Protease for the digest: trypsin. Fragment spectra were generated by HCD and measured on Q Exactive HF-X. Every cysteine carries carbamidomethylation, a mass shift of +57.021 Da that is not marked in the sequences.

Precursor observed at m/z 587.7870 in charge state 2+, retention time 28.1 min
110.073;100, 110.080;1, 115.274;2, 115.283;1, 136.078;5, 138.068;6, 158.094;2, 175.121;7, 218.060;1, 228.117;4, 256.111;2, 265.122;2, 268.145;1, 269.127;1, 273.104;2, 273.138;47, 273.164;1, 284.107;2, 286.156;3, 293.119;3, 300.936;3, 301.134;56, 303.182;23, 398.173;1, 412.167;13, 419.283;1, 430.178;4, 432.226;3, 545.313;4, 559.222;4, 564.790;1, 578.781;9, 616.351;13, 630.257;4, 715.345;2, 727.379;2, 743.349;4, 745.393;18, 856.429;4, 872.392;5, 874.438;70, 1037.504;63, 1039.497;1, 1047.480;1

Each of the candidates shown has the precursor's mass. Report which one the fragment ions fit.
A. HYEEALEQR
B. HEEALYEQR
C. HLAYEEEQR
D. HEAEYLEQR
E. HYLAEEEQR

Select A (HYEEALEQR). b and y ions that find a matching peak: 14 for A, 6 for B, 6 for C, 8 for D and 8 for E.

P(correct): 0.99
Assignments:
175.121: y1
303.182: y2
432.226: y3
545.313: y4
616.351: y5
745.393: y6
874.438: y7
1037.504: y8
301.134: b2
430.178: b3
559.222: b4
630.257: b5
743.349: b6
872.392: b7
158.094: y1-NH3
286.156: y2-NH3
727.379: y6-H2O
856.429: y7-H2O
412.167: b3-H2O
273.138: a2
578.781: precursor-H2O(2+)
265.122: int YE-CO
293.119: int YE
110.073: immonium H
136.078: immonium Y